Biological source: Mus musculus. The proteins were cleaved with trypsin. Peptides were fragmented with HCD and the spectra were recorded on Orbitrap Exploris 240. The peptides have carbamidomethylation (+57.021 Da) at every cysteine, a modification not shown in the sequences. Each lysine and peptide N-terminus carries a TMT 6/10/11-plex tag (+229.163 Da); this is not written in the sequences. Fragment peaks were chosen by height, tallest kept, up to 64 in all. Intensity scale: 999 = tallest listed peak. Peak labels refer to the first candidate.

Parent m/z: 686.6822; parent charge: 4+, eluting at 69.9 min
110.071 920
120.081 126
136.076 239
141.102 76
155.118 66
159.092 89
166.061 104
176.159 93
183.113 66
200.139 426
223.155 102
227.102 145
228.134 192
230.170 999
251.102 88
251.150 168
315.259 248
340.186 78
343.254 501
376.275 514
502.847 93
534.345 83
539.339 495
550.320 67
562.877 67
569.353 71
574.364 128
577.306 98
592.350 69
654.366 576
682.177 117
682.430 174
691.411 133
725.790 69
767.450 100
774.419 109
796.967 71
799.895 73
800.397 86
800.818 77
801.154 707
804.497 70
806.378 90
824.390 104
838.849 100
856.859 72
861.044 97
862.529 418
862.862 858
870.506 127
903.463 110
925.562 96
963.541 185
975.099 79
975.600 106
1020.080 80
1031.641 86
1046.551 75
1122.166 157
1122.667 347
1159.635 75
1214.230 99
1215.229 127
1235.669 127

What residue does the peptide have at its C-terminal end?
Lysine, symbol K.

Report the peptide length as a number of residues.
16 residues in total.

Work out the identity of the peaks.
376.28 [y1] | 534.35 [y3] | 502.85 [y5++] | 861.04 [y9++] | 574.36 [y9+++] | 925.56 [y10++] | 975.10 [y11++] | 1031.64 [y12++] | 725.79 [y13+++] | 801.15 [y15+++] | 343.25 [b1] | 569.35 [b3] | 682.43 [b4] | 870.51 [b11++] | 223.16 [y2-H2O++] | 315.26 [a1] | 682.18 [parent-H2O++++] | 340.19 [PEI internal] | 230.17 [cleaved tag] | 975.60 [y11++ isotope]

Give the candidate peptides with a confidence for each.
LPEILVETKEEIKASK
Match confidence: 0.99

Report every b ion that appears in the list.
b1, b3, b4 and b11.

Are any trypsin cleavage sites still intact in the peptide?
2 missed: after K9 and K13.

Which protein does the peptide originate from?
Probable D-lactate dehydrogenase, mitochondrial (Ldhd, Q7TNG8), residues 375 to 390.

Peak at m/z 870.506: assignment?
The signal at m/z 870.506 is annotated b11++: the first 11 residues (LPEILVETKEE), charge 2+.